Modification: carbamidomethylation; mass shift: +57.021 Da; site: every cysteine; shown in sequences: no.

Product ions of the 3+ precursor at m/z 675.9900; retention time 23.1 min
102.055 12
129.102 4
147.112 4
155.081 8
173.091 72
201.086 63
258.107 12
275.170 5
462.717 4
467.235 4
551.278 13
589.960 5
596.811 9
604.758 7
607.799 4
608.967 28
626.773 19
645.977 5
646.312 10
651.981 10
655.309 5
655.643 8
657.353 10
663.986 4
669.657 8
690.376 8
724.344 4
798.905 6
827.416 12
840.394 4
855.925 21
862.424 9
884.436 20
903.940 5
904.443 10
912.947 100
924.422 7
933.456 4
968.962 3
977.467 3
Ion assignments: 147.112 y(1) +K, 275.170 y(2) +Q, 690.376 y(6), 862.424 y(8) +GD, 933.456 y(9) +A, 467.235 y(9)++, 551.278 y(11)++ +PA, 798.905 y(17)++, 827.416 y(18)++ +G, 855.925 y(19)++ +G, 884.436 y(20)++ +G, 589.960 y(20)+++, 912.947 y(21)++ +G, 608.967 y(21)+++, 977.467 y(22)++ +E, 651.981 y(22)+++, 201.086 b(2) +AE, 258.107 b(3) +G, 924.422 b(12), 462.717 b(12)++, 129.102 y(1)-H2O, 903.940 y(21)-H2O++, 968.962 y(22)-NH3++, 173.091 a(2), 669.657 prec-H2O+++, 155.081 int PG, 102.055 imm. E, 904.443 y(21)-H2O++ 13C
Candidate peptides: {"AEGGGGGGRPGAPAAGDGKTEQK via the M+1 peak": 0.90}
PTMs: none
Chemical formula: C81H133N29O32
Theoretical neutral mass: 2023.9671 Da
Explained intensity: 84%
Bond coverage: 12 of 22
Protein: Heterogeneous nuclear ribonucleoprotein U (HNRNPU, Q00839)
Protein positions: 216-238
Organism: Homo sapiens
Precursor neutral mass: 2024.948 Da (M+1 peak)
Residues whose order the peaks leave open: G7-A12, P13-A14, G16-D17, G18-E21

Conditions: Organism: Homo sapiens. The sample: strain: K562; material: nuclei; treatment: UV crosslinking; dose: 0.4 J/cm2 UVC; extract: serial poly(A) RNA interactome capture; method: nanoLC-MS/MS Q Exactive Plus, data-dependent; fraction: strong anion exchange pH 11. Enzyme: trypsin. The technique used to fragment the peptides was HCD.